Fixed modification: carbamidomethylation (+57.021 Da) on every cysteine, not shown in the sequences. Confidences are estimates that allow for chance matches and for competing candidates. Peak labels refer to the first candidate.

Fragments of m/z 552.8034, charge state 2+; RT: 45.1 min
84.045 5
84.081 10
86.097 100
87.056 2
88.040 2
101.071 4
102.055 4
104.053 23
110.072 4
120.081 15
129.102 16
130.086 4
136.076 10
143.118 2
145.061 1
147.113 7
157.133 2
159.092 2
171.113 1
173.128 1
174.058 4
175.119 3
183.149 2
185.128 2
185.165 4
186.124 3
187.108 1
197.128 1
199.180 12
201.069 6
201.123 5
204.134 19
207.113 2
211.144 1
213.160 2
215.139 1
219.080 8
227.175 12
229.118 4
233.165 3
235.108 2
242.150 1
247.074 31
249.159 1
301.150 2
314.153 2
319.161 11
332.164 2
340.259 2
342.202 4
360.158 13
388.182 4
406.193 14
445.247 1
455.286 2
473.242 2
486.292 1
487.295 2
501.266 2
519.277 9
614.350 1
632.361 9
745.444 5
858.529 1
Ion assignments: y1 +K at 147.113, y2 +G at 204.134, y3 +N[+0.9840] at 319.161, y4 +S at 406.193, y5 +L at 519.277, y6 +L at 632.361, y7 +L at 745.444, y8 +I at 858.529, b2 +MD at 247.074, b3 +I at 360.158, b4 +L at 473.242, y1-H2O at 129.102, y1-NH3 at 130.086, y2-H2O at 186.124, y2-NH3 at 187.108, y3-H2O at 301.150, y4-H2O at 388.182, y5-H2O at 501.266, y6-H2O at 614.350, a2 at 219.080, a3 at 332.164, a4 at 445.247, int LS-CO at 173.128, int IL-CO at 199.180, int LS at 201.123, int IL at 227.175, int DI at 229.118, int ILL at 340.259, int DIL at 342.202, int DILL at 455.286, imm(K-NH3) at 84.081, imm(L/I) at 86.097, imm(D) at 88.040, imm(M) at 104.053
Assignment: MDILLLSN[+0.9840]GK
Reliability: confident
Lower-ranked matches: nothing close
Modifications: deamidation on N8; Formula: C48H85N11O16S; Theoretical neutral mass: 1103.5896 Da; Precursor error: +2.4 ppm; Matched intensity: 79%; Bonds covered: 8 of 9; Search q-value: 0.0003; Taxon: Aliivibrio salmonicida; Residues whose order the peaks leave open: M1-D2

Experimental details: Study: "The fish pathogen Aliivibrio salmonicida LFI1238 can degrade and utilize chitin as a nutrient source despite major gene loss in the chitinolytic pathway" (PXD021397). Derived from Aliivibrio salmonicida LFI1238. Sample details: strain: LFI1238; medium: minimal medium with 1% beta-chitin as sole carbon source; time: mid-exponential phase. The protein sample was treated with trypsin for digestion. Acquisition: HCD on Q Exactive.